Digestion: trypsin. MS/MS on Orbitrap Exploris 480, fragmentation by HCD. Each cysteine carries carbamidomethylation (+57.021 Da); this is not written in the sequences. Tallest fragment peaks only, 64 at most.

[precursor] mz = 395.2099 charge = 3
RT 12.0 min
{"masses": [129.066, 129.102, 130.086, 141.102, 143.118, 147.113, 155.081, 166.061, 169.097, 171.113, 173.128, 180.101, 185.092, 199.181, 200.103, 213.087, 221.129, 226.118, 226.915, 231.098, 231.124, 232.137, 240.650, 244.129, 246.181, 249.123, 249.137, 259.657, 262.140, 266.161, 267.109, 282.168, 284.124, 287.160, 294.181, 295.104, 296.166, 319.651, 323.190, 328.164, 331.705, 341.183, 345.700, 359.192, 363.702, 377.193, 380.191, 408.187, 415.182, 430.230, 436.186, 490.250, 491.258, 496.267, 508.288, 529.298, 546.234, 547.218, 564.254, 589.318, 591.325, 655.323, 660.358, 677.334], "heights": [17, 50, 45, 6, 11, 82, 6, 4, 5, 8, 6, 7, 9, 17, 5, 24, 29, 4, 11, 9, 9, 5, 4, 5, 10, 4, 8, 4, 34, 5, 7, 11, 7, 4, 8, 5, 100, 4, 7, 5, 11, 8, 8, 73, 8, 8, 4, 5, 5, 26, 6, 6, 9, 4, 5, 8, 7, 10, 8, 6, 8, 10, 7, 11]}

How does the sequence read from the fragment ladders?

Precursor m/z 395.2099 at 3+ works out to 1182.608 Da neutral mass.

y series, C-terminal residue first, counted from water plus a proton (19.018):
y1 147.113: +128.095 = K
y2 262.140: +115.027 = D
y3 359.192: +97.052 = P
y4 430.230: +71.038 = A
y5 529.298: +99.068 = V
Delta mass, final y ion to intact peptide (MH+): 654.32 = residues left unassigned

Beginning at a proton (1.007), read the b ions from the N-terminus:
b2 266.161: +265.154 = a gap that could be H + K
b4 508.288: +242.127 = a gap that could be E + L/I, or K + N
b5 655.323: +147.035 = M(+15.99)

Together the steps give [gap 265.154][gap 242.127]M[Oxidation]VAPDK, with each open stretch written as its mass.

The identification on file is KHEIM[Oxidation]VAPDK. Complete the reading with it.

265.154 Da is KH, whose residues add up to 265.154.
242.127 Da is EI, whose residues add up to 242.127.
Its calculated mass is 1182.607 Da, and the precursor gives 1182.608.

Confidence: 99%
Peaks accounted for: 129.102 = y1-H2O | 130.086 = y1-NH3 | 147.113 = y1 | 180.101 = y3²⁺ | 244.129 = y2-H2O | 249.137 = b2-NH3 | 262.140 = y2 | 266.161 = b2 | 284.124 = APD internal | 319.651 = b5-NH3²⁺ | 328.164 = b5²⁺ | 341.183 = y3-H2O | 359.192 = y3 | 377.193 = b3-H2O | 380.191 = HEI internal | 430.230 = y4 | 491.258 = b4-NH3 | 508.288 = b4 | 529.298 = y5 | 591.325 = b5-CH4SO | 655.323 = b5